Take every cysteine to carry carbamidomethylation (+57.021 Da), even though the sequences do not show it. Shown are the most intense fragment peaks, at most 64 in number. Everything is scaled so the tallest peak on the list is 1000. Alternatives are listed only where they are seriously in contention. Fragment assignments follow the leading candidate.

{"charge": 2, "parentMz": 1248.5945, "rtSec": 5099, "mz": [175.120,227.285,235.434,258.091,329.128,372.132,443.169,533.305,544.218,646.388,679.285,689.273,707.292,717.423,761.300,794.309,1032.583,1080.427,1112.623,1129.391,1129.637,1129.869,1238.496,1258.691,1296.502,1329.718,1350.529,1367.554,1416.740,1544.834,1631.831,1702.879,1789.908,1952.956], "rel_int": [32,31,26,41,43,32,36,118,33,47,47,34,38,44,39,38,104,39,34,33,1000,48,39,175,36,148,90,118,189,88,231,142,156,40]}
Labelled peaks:
- 175.12: y1
- 533.31: y5
- 646.39: y6
- 717.42: y7
- 1032.58: y10
- 1129.64: y11
- 1258.69: y12
- 1329.72: y13
- 1416.74: y14
- 1544.83: y15
- 1631.83: y16
- 1702.88: y17
- 1789.91: y18
- 1952.96: y19
- 329.13: b3
- 443.17: b4
- 544.22: b5
- 707.29: b6
- 794.31: b7
- 1080.43: b10
- 1238.50: b12
- 1367.55: b13
- 1112.62: y11-NH3
- 689.27: b6-H2O
- 1350.53: b13-NH3
- 679.29: a6
- 258.09: internal PC
- 372.13: internal PCN
Top candidate: APCNTYSASQSAEPPAFALGSLTR (0.99)
Calculated mass: 2495.1751 Da | Intensity explained: 94% | Backbone bonds with an ion: 16 of 23 | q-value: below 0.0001 | Neutral mass: 2495.174 Da

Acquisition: Organism(s): Paracoccus denitrificans PD1222. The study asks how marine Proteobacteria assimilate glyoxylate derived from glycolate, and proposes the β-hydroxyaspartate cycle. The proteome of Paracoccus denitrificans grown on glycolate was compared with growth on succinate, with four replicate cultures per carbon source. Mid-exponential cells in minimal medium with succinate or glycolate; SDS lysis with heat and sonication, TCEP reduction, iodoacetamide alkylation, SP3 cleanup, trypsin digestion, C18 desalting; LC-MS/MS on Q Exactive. Sample conditions: strain: PD1222; material: cells; time: mid-exponential phase; extract: SDS lysate, tryptic peptides (SP3). The digesting enzyme was trypsin. Acquisition instrument: Q Exactive.